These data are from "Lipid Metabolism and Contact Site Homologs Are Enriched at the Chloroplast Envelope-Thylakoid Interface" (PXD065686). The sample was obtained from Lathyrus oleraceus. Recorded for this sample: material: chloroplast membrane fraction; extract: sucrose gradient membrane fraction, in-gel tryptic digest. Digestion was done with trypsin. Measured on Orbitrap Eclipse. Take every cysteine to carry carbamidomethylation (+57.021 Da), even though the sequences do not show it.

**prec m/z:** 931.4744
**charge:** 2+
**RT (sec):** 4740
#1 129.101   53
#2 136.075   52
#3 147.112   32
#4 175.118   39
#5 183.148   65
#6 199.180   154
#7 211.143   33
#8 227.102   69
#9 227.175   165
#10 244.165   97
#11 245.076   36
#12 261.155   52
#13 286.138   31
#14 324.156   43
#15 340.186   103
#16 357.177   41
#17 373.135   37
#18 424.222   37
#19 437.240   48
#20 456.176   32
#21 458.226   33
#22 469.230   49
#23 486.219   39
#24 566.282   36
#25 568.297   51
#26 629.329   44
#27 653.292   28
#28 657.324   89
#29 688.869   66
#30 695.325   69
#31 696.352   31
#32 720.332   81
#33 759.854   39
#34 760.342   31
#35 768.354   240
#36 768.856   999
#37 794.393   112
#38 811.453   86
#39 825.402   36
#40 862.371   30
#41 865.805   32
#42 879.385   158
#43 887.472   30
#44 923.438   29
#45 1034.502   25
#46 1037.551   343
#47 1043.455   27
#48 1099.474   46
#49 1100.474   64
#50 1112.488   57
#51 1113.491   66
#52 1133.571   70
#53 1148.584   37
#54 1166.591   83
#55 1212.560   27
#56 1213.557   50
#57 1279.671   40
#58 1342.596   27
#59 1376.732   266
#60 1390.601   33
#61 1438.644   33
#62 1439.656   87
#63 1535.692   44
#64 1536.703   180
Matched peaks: 147.112 y1; 244.165 y2; 811.453 y7; 1037.551 y9; 1166.591 y10; 1279.671 y11; 1376.732 y12; 688.869 y12^2; 357.177 b4; 486.219 b5; 696.352 b7; 825.402 b8; 129.101 y1-H2O; 1148.584 y10-H2O; 458.226 a5; 286.138 int. GLD; 324.156 int. PEP; 340.186 int. EPI; 437.240 int. PIEP; 469.230 int. EPIE; 566.282 int. PIEPE; 568.297 int. PELEV; 695.325 int. PEPELE
Potential peptides:
- AGLDEPIEPEPELEVPK (high)
Modifications: none | Chemical formula: C83H132N18O30 | Matched intensity: 33% | Observed mass: 1860.934 Da | Residues whose order the peaks leave open: A1-D4, P9-E10, P11-V15